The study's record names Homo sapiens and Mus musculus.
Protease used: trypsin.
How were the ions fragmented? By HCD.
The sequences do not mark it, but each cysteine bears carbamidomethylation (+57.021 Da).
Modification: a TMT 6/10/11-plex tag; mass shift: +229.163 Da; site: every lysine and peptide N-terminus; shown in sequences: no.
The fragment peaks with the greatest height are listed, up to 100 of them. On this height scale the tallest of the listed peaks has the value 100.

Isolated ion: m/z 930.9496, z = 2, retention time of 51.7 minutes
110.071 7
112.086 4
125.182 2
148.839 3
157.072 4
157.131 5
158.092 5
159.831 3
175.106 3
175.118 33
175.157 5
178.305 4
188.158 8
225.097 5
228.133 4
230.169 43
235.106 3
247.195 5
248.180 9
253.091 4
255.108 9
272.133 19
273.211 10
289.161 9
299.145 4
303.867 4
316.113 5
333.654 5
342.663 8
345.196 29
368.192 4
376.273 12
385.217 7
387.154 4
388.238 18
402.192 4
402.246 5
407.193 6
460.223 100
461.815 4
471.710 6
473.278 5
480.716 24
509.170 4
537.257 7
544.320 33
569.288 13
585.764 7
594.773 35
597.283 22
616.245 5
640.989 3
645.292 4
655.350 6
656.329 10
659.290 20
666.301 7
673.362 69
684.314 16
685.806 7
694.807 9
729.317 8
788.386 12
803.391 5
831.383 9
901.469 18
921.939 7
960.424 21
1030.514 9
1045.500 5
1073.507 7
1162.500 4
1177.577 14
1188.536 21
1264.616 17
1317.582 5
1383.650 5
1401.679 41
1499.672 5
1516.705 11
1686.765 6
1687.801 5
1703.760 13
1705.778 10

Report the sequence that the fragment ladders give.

For precursor m/z 930.9496 and charge 2+: neutral mass 1859.885 Da.

Reading from the C-terminal end, the y series starts at water plus a proton (19.018):
y1 175.118: +156.100 = R
y2 289.161: +114.043 = N
y3 402.246: +113.085 = L/I
y4 473.278: +71.032 = A
y5 544.320: +71.042 = A
y6 673.362: +129.042 = E
y7 788.386: +115.024 = D
y8 901.469: +113.083 = L/I
y9 1030.514: +129.045 = E
y10 1177.577: +147.063 = F
y11 1264.616: +87.039 = S
y12 1401.679: +137.063 = H
y13 1516.705: +115.026 = D
Beyond the last y ion, up to the whole peptide (MH+): 344.19 = D with the terminal +229.16

Take a proton (1.007) as the start and read the b series from the N-terminus:
b1 345.196: +344.189 = D with the terminal +229.16
b2 460.223: +115.027 = D
b3 597.283: +137.060 = H
b4 684.314: +87.031 = S
b5 831.383: +147.069 = F
b6 960.424: +129.041 = E
b7 1073.507: +113.083 = L/I
b8 1188.536: +115.029 = D
b9 1317.582: +129.046 = E
b 1686.765: +369.183 = an unresolved gap
From the last b ion to the whole peptide (MH+, less water): 156.12 = R

matched_peptide = DDHSFELDEAALNR; calculated_mass = 1859.885 Da. The ladders do not distinguish L from I.

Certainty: 0.99
Marked peaks:
  110.071 imm(H)
  112.086 imm(R-NH3)
  158.092 y1-NH3
  175.118 y1
  225.097 internal HS
  228.133 internal LN
  230.169 cleaved tag
  235.106 internal SF
  253.091 internal DH
  272.133 y2-NH3
  289.161 y2
  316.113 internal DEA
  345.196 b1
  385.217 y3-NH3
  402.246 y3
  460.223 b2
  473.278 y4
  537.257 b7++
  544.320 y5
  569.288 a3
  585.764 b8-H2O++
  594.773 b8++
  597.283 b3
  655.350 y6-H2O
  656.329 y6-NH3
  659.290 b9++
  666.301 b4-H2O
  673.362 y6
  684.314 b4
  685.806 b10-H2O++
  694.807 b10++
  788.386 y7
  803.391 a5
  831.383 b5
  901.469 y8
  921.939 precursor-H2O++
  960.424 b6
  1030.514 y9
  1073.507 b7
  1177.577 y10
  1188.536 b8
  1264.616 y11
  1317.582 b9
  1383.650 y12-H2O
  1401.679 y12
  1499.672 y13-NH3
  1516.705 y13
  1686.765 b13